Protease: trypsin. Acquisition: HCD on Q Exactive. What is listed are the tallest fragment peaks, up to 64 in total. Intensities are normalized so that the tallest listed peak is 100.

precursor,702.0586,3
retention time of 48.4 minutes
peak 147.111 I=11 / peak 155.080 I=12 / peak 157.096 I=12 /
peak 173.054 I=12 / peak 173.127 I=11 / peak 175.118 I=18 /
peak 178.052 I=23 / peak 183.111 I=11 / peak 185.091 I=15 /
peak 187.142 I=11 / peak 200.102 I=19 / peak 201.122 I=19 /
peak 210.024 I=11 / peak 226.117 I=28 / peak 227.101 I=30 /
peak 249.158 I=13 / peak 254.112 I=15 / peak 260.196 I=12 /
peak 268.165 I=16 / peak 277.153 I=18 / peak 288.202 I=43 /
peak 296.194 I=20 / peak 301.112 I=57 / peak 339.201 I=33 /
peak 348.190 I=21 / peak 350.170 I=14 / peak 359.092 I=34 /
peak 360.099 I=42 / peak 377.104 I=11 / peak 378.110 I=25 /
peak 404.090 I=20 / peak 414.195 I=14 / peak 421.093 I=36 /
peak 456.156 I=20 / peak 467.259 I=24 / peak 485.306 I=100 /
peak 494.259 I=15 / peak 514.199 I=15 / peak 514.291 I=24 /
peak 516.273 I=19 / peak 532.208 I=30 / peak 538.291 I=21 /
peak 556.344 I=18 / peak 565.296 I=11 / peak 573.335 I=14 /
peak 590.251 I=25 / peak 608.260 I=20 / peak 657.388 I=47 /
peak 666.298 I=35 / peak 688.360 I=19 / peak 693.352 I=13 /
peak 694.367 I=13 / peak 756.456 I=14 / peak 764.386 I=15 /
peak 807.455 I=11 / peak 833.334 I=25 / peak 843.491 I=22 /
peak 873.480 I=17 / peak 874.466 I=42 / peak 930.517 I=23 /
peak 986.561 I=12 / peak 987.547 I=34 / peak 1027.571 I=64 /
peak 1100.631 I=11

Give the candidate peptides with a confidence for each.
1) ISLPEPGLAQAPSSVTAPQIK (confidence 0.99)

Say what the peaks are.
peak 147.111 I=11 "y1" / peak 155.080 I=12 "?" / peak 157.096 I=12 "?" /
peak 173.054 I=12 "?" / peak 173.127 I=11 "a2" / peak 175.118 I=18 "?" /
peak 178.052 I=23 "?" / peak 183.111 I=11 "b2-H2O" / peak 185.091 I=15 "?" /
peak 187.142 I=11 "?" / peak 200.102 I=19 "?" / peak 201.122 I=19 "b2" /
peak 210.024 I=11 "?" / peak 226.117 I=28 "?" / peak 227.101 I=30 "?" /
peak 249.158 I=13 "?" / peak 254.112 I=15 "?" / peak 260.196 I=12 "y2" /
peak 268.165 I=16 "PGL internal" / peak 277.153 I=18 "?" / peak 288.202 I=43 "?" /
peak 296.194 I=20 "b3-H2O" / peak 301.112 I=57 "?" / peak 339.201 I=33 "PQI internal" /
peak 348.190 I=21 "?" / peak 350.170 I=14 "?" / peak 359.092 I=34 "?" /
peak 360.099 I=42 "?" / peak 377.104 I=11 "?" / peak 378.110 I=25 "?" /
peak 404.090 I=20 "?" / peak 414.195 I=14 "?" / peak 421.093 I=36 "?" /
peak 456.156 I=20 "?" / peak 467.259 I=24 "PGLAQ internal" / peak 485.306 I=100 "y4" /
peak 494.259 I=15 "PEPGL internal" / peak 514.199 I=15 "?" / peak 514.291 I=24 "y10²⁺" /
peak 516.273 I=19 "?" / peak 532.208 I=30 "?" / peak 538.291 I=21 "PGLAQA internal" /
peak 556.344 I=18 "y5" / peak 565.296 I=11 "PEPGLA internal" / peak 573.335 I=14 "?" /
peak 590.251 I=25 "?" / peak 608.260 I=20 "?" / peak 657.388 I=47 "y6" /
peak 666.298 I=35 "?" / peak 688.360 I=19 "?" / peak 693.352 I=13 "?" /
peak 694.367 I=13 "b7" / peak 756.456 I=14 "y7" / peak 764.386 I=15 "?" /
peak 807.455 I=11 "b8" / peak 833.334 I=25 "?" / peak 843.491 I=22 "y8" /
peak 873.480 I=17 "?" / peak 874.466 I=42 "?" / peak 930.517 I=23 "y9" /
peak 986.561 I=12 "?" / peak 987.547 I=34 "?" / peak 1027.571 I=64 "y10" /
peak 1100.631 I=11 "?"

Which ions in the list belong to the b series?
b2, b7 and b8.

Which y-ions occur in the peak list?
y1, y2, y4, y5, y6, y7, y8, y9 and y10.

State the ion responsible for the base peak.
The signal at m/z 485.306 is annotated y4: the last 4 residues (PQIK), charge 1+.